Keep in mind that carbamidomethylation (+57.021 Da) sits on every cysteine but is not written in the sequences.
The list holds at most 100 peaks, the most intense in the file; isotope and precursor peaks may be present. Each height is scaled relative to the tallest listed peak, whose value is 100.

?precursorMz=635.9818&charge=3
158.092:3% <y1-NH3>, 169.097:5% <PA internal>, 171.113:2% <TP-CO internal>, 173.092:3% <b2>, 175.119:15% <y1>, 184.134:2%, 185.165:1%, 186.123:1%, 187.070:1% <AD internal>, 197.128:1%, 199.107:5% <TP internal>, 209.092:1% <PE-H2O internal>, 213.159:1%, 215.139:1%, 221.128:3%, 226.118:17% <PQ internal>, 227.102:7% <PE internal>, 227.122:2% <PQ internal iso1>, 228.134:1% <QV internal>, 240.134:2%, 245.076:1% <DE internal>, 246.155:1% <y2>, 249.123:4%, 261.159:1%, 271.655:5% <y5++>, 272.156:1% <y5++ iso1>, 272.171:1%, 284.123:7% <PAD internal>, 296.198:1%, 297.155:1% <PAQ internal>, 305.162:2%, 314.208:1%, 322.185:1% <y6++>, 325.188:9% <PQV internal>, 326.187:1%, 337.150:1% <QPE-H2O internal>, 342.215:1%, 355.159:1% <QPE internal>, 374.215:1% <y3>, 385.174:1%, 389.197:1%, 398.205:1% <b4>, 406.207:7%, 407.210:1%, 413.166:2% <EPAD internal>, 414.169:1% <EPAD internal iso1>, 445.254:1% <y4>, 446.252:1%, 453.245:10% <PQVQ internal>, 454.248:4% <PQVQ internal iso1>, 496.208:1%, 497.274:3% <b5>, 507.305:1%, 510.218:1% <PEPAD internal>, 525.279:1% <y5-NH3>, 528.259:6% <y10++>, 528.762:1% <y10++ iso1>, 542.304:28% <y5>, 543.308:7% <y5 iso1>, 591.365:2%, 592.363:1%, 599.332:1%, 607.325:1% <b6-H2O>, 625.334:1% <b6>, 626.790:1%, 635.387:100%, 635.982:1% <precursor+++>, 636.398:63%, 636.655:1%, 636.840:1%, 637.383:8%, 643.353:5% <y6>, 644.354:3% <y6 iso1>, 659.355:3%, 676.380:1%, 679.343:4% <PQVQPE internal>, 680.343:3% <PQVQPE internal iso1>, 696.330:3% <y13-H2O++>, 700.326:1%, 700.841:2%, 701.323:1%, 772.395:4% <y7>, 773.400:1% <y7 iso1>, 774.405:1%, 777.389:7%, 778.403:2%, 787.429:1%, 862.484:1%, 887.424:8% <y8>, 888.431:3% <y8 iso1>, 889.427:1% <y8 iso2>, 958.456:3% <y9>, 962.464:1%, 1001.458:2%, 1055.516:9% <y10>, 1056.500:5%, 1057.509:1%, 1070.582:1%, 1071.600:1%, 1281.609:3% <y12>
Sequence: ATPQVQPEPADETPAQAR
Confidence: 0.99
PTMs: none
Calculated mass: 1904.9228 Da
Intensity explained: 46%
Cleavages seen: 14 of 17
From protein: Peptidoglycan binding domain protein (SPO1354, Q5LTQ9)
Location: 191-208
Precursor neutral mass: 1904.924 Da
Termini: one end was not made by the enzyme

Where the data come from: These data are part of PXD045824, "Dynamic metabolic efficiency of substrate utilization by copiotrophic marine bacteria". The study's record names Alteromonas macleodii and Ruegeria pomeroyi DSS-3. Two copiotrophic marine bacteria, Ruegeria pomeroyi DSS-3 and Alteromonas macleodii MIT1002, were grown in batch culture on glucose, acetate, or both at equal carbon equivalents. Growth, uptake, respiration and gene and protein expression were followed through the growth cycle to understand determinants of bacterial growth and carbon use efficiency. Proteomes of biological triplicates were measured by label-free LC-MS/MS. Conditions of this sample: strain: DSS-3; material: cells; medium: acetate. For digestion, trypsin was used. Instrument: Orbitrap Fusion.